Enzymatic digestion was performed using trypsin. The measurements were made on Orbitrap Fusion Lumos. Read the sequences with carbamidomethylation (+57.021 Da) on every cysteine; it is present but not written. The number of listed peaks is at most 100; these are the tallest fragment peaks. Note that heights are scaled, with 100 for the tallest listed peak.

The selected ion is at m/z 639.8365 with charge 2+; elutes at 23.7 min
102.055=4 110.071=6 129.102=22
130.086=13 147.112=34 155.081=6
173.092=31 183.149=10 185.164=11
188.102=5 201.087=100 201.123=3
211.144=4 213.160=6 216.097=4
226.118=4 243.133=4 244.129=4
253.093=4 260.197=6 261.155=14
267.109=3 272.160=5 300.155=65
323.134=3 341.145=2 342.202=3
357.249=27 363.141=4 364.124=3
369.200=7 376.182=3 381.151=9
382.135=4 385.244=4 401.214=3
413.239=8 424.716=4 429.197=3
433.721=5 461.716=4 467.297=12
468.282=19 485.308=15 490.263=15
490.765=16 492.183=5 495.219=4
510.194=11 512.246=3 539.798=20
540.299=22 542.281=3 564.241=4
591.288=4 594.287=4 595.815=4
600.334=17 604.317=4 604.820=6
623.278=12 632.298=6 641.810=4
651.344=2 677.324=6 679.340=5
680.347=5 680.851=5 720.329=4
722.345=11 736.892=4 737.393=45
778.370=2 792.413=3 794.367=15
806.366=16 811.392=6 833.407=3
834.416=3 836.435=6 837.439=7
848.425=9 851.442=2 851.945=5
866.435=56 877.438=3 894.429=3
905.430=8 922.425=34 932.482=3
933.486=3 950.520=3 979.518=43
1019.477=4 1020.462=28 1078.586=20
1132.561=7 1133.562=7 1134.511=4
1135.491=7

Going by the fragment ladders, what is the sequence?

From precursor m/z 639.8365 and charge 2+, the neutral mass comes to 1277.658 Da.

y series, read from the C-terminus, beginning at water plus a proton (19.018):
y1 147.112: +128.094 = K
y2 260.197: +113.085 = L/I
y3 357.249: +97.052 = P
y4 485.308: +128.059 = Q
y5 600.334: +115.026 = D
y6 737.393: +137.059 = H
y7 866.435: +129.042 = E
y8 979.518: +113.083 = L/I
y9 1078.586: +99.068 = V
Last y -> MH+ (whole peptide): 200.08 = tentatively A + E, order unknown

Start at 1.007 (a proton) and follow the b series from the N-terminus:
b2 201.087: +200.080 = tentatively A + E, order unknown
b3 300.155: +99.068 = V
b4 413.239: +113.084 = L/I
b5 542.281: +129.042 = E
b6 679.340: +137.059 = H
b7 794.367: +115.027 = D
b8 922.425: +128.058 = Q
b9 1019.477: +97.052 = P
b10 1132.561: +113.084 = L/I
Subtracting water and the last b ion from MH+: 128.09 = K

From these steps alone: {200.080}VLEHDQPLK. L stands for leucine or isoleucine, which have the same mass.

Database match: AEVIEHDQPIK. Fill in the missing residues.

200.080 = AE (calculated 200.080)
Peptide mass: 1277.662 Da (calculated).

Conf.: 99%
Annotation:
  147.112 y1
  260.197 y2
  357.249 y3
  485.308 y4
  600.334 y5
  737.393 y6
  369.200 y6^2+
  866.435 y7
  433.721 y7^2+
  979.518 y8
  490.263 y8^2+
  1078.586 y9
  539.798 y9^2+
  604.317 y10^2+
  201.087 b2
  300.155 b3
  413.239 b4
  542.281 b5
  679.340 b6
  794.367 b7
  922.425 b8
  461.716 b8^2+
  1019.477 b9
  1132.561 b10
  129.102 y1-18
  130.086 y1-17
  467.297 y4-18
  468.282 y4-17
  848.425 y7-18
  424.716 y7-18^2+
  173.092 a2
  272.160 a3
  385.244 a4
  651.344 a6
  894.429 a8
  183.149 int(PI-28)
  185.164 int(VI-28)
  211.144 int(PI)
  213.160 int(VI)
  226.118 int(QP)
  243.133 int(IE)
  253.093 int(HD)
  267.109 int(EH)
  341.145 int(DQP)
  342.202 int(EVI)
  364.124 int(EHD-18)
  381.151 int(HDQ)
  382.135 int(EHD)
  495.219 int(IEHD)
  510.194 int(EHDQ)
  102.055 Imm-E
  110.071 Imm-H
  490.765 y8^2+ isotope
  540.299 y9^2+ isotope
  604.820 y10^2+ isotope
  1133.562 b10 isotope
Another precursor seems to contribute: YRDEIEVDNK/2 at m/z 640.81, with y2 261.155, y3 376.182, b4 564.241, b5 677.324, b6 806.366, b7 905.430, b8 1020.462, b9 1134.511